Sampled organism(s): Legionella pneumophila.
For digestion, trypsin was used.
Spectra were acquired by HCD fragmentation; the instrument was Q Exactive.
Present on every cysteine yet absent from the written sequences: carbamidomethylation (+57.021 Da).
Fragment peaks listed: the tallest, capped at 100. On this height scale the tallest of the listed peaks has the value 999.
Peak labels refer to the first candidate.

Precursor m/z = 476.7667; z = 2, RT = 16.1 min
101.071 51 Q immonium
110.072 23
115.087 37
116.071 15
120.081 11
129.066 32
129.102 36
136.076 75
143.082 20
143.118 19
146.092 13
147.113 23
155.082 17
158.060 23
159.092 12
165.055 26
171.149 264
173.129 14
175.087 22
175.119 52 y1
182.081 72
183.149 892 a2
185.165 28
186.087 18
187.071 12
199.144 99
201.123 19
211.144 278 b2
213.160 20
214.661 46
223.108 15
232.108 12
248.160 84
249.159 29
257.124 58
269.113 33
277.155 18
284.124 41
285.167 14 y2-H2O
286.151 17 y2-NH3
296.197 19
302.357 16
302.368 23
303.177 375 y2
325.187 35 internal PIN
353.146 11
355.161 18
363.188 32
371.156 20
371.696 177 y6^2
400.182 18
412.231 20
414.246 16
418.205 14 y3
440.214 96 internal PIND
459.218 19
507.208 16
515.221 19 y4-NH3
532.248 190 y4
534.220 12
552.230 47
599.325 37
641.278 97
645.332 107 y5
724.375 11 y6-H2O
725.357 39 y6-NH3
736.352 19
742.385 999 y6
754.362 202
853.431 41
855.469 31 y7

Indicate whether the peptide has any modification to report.
No, none.

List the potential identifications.
PLPINDQR (confidence 0.99)